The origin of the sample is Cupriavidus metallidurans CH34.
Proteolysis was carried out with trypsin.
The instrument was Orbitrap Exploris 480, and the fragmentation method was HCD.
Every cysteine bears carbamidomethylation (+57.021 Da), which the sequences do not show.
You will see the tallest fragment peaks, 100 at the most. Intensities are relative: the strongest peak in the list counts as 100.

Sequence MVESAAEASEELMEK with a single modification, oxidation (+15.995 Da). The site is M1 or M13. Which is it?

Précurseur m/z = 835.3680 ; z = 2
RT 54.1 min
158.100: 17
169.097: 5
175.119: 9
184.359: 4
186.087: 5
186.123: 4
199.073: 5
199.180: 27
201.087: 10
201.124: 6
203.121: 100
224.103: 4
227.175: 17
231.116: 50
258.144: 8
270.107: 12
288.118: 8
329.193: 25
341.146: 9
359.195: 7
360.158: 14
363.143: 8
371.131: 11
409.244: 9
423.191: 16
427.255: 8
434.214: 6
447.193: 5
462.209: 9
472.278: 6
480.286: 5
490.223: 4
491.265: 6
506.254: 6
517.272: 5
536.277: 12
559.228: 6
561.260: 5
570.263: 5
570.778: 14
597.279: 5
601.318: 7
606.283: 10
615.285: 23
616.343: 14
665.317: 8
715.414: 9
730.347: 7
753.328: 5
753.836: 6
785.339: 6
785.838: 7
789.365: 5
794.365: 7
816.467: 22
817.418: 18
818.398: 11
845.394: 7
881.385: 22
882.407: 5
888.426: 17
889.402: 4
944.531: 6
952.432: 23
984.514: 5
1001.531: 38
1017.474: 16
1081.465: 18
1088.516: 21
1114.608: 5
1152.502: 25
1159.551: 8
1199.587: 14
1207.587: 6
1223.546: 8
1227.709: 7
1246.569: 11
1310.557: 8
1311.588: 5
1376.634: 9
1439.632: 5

The modification is assigned to M13: MVESAAEASEELM[Oxidation]EK. M13 accounts for b(2) at 231.116, y(8) at 952.432 and y(10) at 1152.502, which M1 cannot do.

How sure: 99%
Annotation:
m/z 203.121: a(2)
m/z 231.116: b(2)
m/z 1152.502: y(10)
m/z 952.432: y(8)
m/z 881.385: y(7)
m/z 1088.516: y(10)-CH4SO
m/z 1081.465: y(9)
m/z 888.426: y(8)-CH4SO
m/z 423.191: y(3)
m/z 1017.474: y(9)-CH4SO
m/z 360.158: b(3)
m/z 536.277: y(4)
m/z 270.107: int. ESA-H2O
m/z 258.144: y(2)-H2O
m/z 288.118: int. ESA
m/z 1159.551: y(11)-CH4SO
m/z 1223.546: y(11)
m/z 665.317: y(5)
m/z 1310.557: y(12)
m/z 601.318: y(5)-CH4SO
m/z 359.195: y(3)-CH4SO
m/z 794.365: y(6)
m/z 472.278: y(4)-CH4SO
m/z 1439.632: y(13)
m/z 447.193: b(4)